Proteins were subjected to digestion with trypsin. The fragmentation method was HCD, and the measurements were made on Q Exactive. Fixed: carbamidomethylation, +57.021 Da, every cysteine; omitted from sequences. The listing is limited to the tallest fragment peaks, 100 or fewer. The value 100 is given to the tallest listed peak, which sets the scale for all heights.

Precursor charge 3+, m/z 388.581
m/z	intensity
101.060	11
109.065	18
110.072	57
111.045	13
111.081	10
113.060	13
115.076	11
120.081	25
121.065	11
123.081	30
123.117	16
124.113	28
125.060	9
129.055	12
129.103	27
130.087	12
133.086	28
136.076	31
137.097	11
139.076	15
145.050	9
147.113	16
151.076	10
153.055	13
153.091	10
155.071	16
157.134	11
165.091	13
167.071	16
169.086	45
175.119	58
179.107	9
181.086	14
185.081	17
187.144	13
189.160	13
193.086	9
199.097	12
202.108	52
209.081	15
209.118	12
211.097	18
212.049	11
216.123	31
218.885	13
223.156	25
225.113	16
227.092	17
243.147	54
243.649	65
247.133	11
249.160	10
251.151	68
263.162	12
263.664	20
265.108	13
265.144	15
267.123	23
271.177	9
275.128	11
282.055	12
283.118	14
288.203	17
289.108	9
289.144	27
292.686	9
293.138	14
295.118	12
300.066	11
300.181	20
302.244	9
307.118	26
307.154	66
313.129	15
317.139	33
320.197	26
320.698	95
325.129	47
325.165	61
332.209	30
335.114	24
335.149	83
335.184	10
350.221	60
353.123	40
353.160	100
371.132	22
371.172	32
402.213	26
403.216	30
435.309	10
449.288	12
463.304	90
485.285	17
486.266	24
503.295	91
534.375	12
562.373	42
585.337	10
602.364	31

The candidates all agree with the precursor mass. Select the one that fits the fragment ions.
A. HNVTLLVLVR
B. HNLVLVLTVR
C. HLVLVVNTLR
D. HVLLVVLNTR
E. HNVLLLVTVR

It's C: HLVLVVNTLR. In terms of matched b and y ions, the counts are 1 for A, 1 for B, 8 for C, 6 for D and 1 for E.

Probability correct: 0.99
Fragment ions:
110.072,H immonium
175.119,y1
223.156,a2
243.147,y4-H2O^2+
251.151,b2
271.177,y2-NH3
288.203,y2
332.209,b3-H2O
350.221,b3
435.309,a4
463.304,b4
485.285,y4-H2O
486.266,y4-NH3
503.295,y4
534.375,a5
562.373,b5
585.337,y5-NH3
602.364,y5